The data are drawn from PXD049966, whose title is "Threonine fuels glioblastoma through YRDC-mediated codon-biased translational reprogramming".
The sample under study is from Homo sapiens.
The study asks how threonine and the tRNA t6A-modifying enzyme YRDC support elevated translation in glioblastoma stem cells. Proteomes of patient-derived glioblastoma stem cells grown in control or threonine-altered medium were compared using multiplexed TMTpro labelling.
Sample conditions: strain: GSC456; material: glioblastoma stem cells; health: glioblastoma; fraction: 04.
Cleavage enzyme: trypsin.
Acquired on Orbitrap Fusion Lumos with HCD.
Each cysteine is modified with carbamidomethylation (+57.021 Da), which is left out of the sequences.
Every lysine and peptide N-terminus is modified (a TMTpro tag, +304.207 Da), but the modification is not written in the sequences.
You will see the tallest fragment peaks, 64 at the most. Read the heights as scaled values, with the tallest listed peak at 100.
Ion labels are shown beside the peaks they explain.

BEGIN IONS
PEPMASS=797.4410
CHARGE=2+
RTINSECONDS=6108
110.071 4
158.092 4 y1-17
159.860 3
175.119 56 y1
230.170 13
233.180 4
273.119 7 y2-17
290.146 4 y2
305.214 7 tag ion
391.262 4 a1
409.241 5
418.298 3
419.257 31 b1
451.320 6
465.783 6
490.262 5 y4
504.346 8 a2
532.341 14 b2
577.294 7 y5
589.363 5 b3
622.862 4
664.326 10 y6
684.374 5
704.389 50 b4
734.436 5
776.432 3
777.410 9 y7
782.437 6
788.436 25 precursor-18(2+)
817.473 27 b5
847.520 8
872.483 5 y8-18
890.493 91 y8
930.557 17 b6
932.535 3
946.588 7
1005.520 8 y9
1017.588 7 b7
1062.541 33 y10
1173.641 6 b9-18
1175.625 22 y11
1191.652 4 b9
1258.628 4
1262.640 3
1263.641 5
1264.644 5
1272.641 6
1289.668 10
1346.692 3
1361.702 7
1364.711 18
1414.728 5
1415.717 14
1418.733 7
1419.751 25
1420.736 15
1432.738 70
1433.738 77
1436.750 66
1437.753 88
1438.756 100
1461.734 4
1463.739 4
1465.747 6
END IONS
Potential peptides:
1) NIGDLLSSSIDR	0.99
PTMs: only the fixed ones
Chemical formula: C61[13C]7H117N17[15N]2O24
Monoisotopic mass: 1592.8694 Da
Precursor error: -1.2 ppm
Bonds covered: 11 of 11
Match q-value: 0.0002
Protein match: Inhibitor of nuclear factor kappa-B kinase-interacting protein (IKBIP, Q70UQ0)
Location: 213-224
Species: Homo sapiens
Precursor neutral mass: 1592.867 Da
Order not fixed by the main ion series: none